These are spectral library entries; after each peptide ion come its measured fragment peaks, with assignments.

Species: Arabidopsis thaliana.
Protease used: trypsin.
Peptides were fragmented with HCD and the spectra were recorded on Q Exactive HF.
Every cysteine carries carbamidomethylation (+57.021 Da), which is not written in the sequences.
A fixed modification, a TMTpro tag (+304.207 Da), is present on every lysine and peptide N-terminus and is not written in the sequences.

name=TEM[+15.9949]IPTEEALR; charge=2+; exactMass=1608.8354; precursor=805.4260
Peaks
101.071 [101] 102.055 [65][imm(E)] 110.071 [528]
112.087 [50][imm(R-NH3)] 113.901 [35] 114.489 [35]
136.075 [54] 148.769 [34] 151.699 [32]
155.093 [41] 157.356 [33] 158.092 [61][y1-NH3]
175.119 [626][y1] 185.091 [46] 194.931 [38]
199.179 [35] 201.123 [45] 212.103 [35]
213.087 [101] 213.295 [32] 216.098 [64]
230.171 [213] 232.177 [83] 241.082 [46]
271.176 [55][y2-NH3] 288.202 [70][y2] 301.782 [133]
305.213 [155][tag ion] 308.709 [35] 313.150 [47]
316.172 [61] 325.176 [48] 326.170 [107]
359.239 [91][y3] 388.287 [53] 401.286 [490]
406.260 [112][b1] 411.258 [40] 432.358 [43]
434.256 [189] 451.318 [179] 457.191 [98]
488.281 [113][y4] 507.310 [52][a2] 521.287 [98]
535.303 [106][b2] 538.315 [67] 548.371 [67]
596.339 [68] 613.367 [438] 618.338 [108][b3-CH4SO]
621.353 [61] 649.345 [229] 677.417 [43]
690.407 [35] 723.823 [67] 726.342 [67]
726.450 [181] 730.408 [62] 731.425 [170][b4-CH4SO]
751.411 [64] 767.695 [44] 772.385 [42]
772.926 [80] 773.424 [999][precursor-CH4SO++] 773.502 [44]
775.357 [50] 777.409 [113][b4-H2O] 787.465 [81]
788.448 [68] 795.431 [104][b4] 797.916 [63]
798.400 [76][y7-NH3] 813.411 [64] 815.425 [205][y7]
823.472 [63] 840.492 [287] 906.459 [115]
928.518 [70][y8] 951.533 [86] 968.554 [239]
1105.631 [118] 1108.521 [60] 1306.705 [63]
1309.593 [73] 1316.690 [66] 1372.720 [47]
1385.731 [97] 1386.735 [151] 1387.707 [178]
1388.719 [237] 1389.716 [314] 1390.754 [460]
1391.727 [371] 1452.734 [73] 1454.748 [95]
1508.768 [49]
$$$$
Confidence in the match: 0.99

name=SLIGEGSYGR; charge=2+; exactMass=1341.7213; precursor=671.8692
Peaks
102.056 [11][imm(E)] 110.072 [44] 112.087 [25][imm(R-NH3)]
116.071 [12] 136.076 [62][imm(Y)] 158.093 [30][y1-NH3]
175.119 [70][y1] 187.072 [11] 215.114 [22][y2-NH3]
230.171 [59] 232.141 [13][y2] 232.177 [17]
305.214 [88][tag ion] 325.241 [14] 347.218 [71]
348.220 [999] 348.243 [16] 348.258 [17]
378.178 [18][y3-NH3] 386.238 [11] 388.286 [12]
392.246 [40][b1] 395.204 [13][y3] 451.320 [36]
505.331 [40][b2] 539.258 [89][y5] 550.390 [12]
618.415 [33][b3] 639.918 [24] 675.438 [19][b4]
708.295 [15][y7-NH3] 725.321 [32][y7] 804.480 [16][b5]
838.405 [18][y8] 948.531 [14][b7] 951.489 [17][y9]
1038.524 [12] 1113.565 [17] 1165.574 [13]
1167.583 [16] 1168.583 [24] 1169.589 [27]
1170.587 [28] 1182.595 [45] 1183.594 [58]
1185.602 [90] 1186.606 [125] 1187.610 [161]
$$$$
Confidence in the match: 0.99

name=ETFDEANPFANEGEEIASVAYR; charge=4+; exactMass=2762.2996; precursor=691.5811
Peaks
102.055 [144][imm(E)] 117.504 [14] 119.049 [24]
120.081 [289][imm(F)] 136.076 [689][imm(Y)] 159.092 [11]
169.134 [523] 175.119 [19][y1] 187.072 [17]
197.128 [497] 215.139 [12] 217.133 [15]
223.616 [12] 229.119 [41] 230.170 [24]
233.128 [20] 245.077 [13] 247.108 [10]
249.123 [16] 261.123 [42] 265.119 [17]
277.118 [116] 288.202 [11] 293.112 [10]
298.175 [33] 299.134 [23] 305.214 [22][tag ion]
308.160 [17] 309.693 [14] 326.171 [342]
344.181 [13] 360.192 [19] 376.186 [10]
383.226 [61] 394.177 [15] 402.112 [10]
409.219 [13][y3] 419.236 [12] 420.241 [185]
434.255 [12][b1] 447.748 [27] 451.319 [84]
461.239 [16] 489.234 [41] 491.314 [30]
518.307 [14] 519.310 [264] 535.304 [17][b2]
564.404 [32] 580.363 [14] 590.384 [43]
595.319 [46][y5] 617.375 [53] 618.378 [641]
648.385 [13] 666.357 [58][y6] 682.372 [16][b3]
737.451 [37] 764.441 [24] 765.446 [371]
779.436 [17][y7] 797.399 [31][b4] 866.492 [90]
893.487 [55] 894.287 [10] 894.338 [14]
894.392 [18] 894.488 [999] 908.487 [15][y8]
926.443 [19][b5] 997.477 [16][b6] 1011.546 [13]
1029.555 [106] 1039.539 [18] 1056.547 [20]
1057.551 [303] 1111.521 [23][b7]
$$$$
Confidence in the match: 0.99

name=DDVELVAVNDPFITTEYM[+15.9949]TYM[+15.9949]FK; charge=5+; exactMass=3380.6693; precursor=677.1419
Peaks
101.072 [42] 102.056 [299][imm(E)] 110.072 [41]
114.056 [70] 120.081 [422][imm(F)] 136.076 [493][imm(Y)]
143.118 [118][internal VA-CO] 159.092 [123] 171.113 [176][internal VA]
175.119 [62] 185.093 [91][internal DP-CO] 185.165 [55][internal LV-CO]
197.129 [34][internal IT-H2O] 199.108 [71] 203.103 [43][internal TT]
213.087 [74][internal DP] 213.160 [51][internal LV] 214.119 [37][internal VN]
215.139 [55][internal IT] 217.134 [144][internal PF-CO] 219.113 [35]
227.103 [62] 229.119 [56][internal VE] 230.081 [117]
230.171 [143] 231.081 [36] 231.098 [57][internal TE]
232.178 [40] 237.124 [35][internal TY-CO] 240.098 [49]
241.082 [49] 243.098 [70] 243.134 [37][internal EL]
245.129 [166][internal PF] 247.108 [37][internal TY-H2O] 259.093 [67]
265.119 [38][internal TY] 270.109 [35] 285.156 [34][internal AVN]
293.113 [41][internal EY] 305.215 [129][tag ion] 311.106 [62][internal YM[+15.9949]]
314.135 [45] 327.130 [43][internal NDP] 329.146 [57][internal VND]
341.216 [36] 356.145 [85] 358.213 [66][internal PFI]
360.157 [43][internal DPF] 382.194 [43] 388.288 [104]
394.141 [40][internal YM[+15.9949]T-H2O] 400.183 [78][internal AVND] 404.283 [47]
412.154 [35][internal YM[+15.9949]T] 418.299 [73] 420.242 [48][b1]
422.138 [38] 438.736 [109] 450.317 [45]
451.320 [982][y1] 461.304 [42] 488.271 [81]
508.343 [52] 522.358 [84] 523.790 [37]
535.269 [388][b2] 548.376 [36] 564.405 [61]
578.311 [82] 580.365 [36] 588.379 [136]
598.389 [456][y2] 618.379 [63] 634.337 [325][b3]
645.429 [49] 681.426 [176][y3-CH4SO] 701.464 [71]
705.411 [43] 735.384 [64][a4] 737.414 [53]
737.916 [144] 745.425 [180][y3] 762.372 [44]
763.379 [999][b4] 836.965 [98] 837.485 [40]
844.487 [78][y4-CH4SO] 851.502 [35] 873.539 [68]
876.464 [458][b5] 889.494 [43] 908.488 [66][y4]
945.537 [59][y5-CH4SO] 949.586 [40] 975.532 [98][b6]
1009.537 [71][y5] 1010.560 [35] 1020.622 [46]
1046.569 [64][b7]
$$$$
Confidence in the match: 0.99